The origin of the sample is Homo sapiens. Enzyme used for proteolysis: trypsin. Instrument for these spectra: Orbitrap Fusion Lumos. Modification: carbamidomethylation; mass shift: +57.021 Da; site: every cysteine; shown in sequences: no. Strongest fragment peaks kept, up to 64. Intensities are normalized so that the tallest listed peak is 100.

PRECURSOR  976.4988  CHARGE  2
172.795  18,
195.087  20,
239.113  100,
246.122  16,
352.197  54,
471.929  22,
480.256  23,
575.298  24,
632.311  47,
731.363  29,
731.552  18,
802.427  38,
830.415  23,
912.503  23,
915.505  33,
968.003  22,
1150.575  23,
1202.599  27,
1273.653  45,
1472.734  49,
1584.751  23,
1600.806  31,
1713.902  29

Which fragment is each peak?
575.298 y4, 632.311 y5 +G, 802.427 y7 +AV, 915.505 y8 +I, 1202.599 y11 +ASE, 1273.653 y12 +A, 1472.734 y14 +AQ, 1600.806 y15 +Q, 1713.902 y16 +L, 239.113 b2 +TH, 352.197 b3 +L, 480.256 b4 +Q, 1150.575 b11, 968.003 precursor-NH3 2+, 195.087 GH internal

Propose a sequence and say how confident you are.
THLQAQAASEIAVGHQYK
How sure: very high